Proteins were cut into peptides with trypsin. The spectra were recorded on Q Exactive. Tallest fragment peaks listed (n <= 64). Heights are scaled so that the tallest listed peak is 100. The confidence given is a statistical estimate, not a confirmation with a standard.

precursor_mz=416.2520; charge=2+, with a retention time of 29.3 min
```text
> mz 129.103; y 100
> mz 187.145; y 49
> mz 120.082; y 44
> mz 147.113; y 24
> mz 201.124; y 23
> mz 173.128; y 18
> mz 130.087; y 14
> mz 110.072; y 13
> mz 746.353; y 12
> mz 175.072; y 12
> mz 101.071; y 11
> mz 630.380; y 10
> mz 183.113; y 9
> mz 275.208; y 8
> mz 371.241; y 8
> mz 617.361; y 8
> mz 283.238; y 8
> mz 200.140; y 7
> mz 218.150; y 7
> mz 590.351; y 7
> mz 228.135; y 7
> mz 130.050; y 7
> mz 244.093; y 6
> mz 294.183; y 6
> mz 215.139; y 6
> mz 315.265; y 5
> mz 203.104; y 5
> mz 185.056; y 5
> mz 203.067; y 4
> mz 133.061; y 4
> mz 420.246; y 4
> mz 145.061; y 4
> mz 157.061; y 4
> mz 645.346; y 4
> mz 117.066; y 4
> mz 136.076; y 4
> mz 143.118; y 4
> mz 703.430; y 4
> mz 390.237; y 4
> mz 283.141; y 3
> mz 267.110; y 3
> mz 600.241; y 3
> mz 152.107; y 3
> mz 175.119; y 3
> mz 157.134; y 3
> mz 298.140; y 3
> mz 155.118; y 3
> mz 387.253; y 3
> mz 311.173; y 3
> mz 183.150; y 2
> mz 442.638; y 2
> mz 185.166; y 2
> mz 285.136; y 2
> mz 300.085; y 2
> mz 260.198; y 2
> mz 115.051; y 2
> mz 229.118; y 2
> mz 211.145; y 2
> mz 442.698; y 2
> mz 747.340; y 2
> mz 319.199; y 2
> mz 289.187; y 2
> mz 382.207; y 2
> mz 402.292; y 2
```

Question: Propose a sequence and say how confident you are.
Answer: {"TLNLTAAK": "98%"}

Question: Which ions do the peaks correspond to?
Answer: [(129.10, "y1-18"), (130.09, "y1-17"), (147.11, "y1"), (187.15, "a2"), (200.14, "y2-18"), (201.12, "y2-17"), (215.14, "b2"), (218.15, "y2"), (289.19, "y3"), (311.17, "b3-18"), (390.24, "y4"), (617.36, "y6")]